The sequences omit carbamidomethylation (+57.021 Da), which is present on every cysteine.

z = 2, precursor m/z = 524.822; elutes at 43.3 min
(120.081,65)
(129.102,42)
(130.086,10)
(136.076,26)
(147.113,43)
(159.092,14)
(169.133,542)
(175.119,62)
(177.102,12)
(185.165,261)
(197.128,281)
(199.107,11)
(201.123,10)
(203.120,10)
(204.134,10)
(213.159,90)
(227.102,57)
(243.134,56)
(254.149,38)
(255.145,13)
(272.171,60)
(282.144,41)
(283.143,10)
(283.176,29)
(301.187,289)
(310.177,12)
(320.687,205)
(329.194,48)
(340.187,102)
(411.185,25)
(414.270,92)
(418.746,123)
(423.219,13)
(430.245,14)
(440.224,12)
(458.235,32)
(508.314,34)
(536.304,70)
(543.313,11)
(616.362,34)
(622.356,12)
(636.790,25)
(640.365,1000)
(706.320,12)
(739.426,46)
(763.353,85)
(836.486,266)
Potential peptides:
1. LVPVPELPGK [very high]
Molecular formula: C50H85N11O13; Calculated monoisotopic mass: 1047.6328 Da; Matched intensity: 83%; From protein: Sorting nexin-11 (SNX11, Q9Y5W9); Location: 76-85; Protein's organism: Homo sapiens; Order not shown by the fragments: L1-V2, P3-V4
Fragment ions: 129.102 y1-H2O, 130.086 y1-NH3, 147.113 y1, 169.133 internal VP-CO, 185.165 a2, 197.128 internal VP, 199.107 internal PE-CO, 204.134 y2, 213.159 b2, 227.102 internal PE, 243.134 internal EL, 283.176 y3-H2O, 301.187 y3, 320.687 y6 2+, 340.187 internal PEL, 414.270 y4, 418.746 y8 2+, 536.304 internal PVPEL, 543.313 y5, 622.356 y6-H2O, 640.365 y6, 836.486 y8

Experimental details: organism=Homo sapiens. Dissociation method: HCD.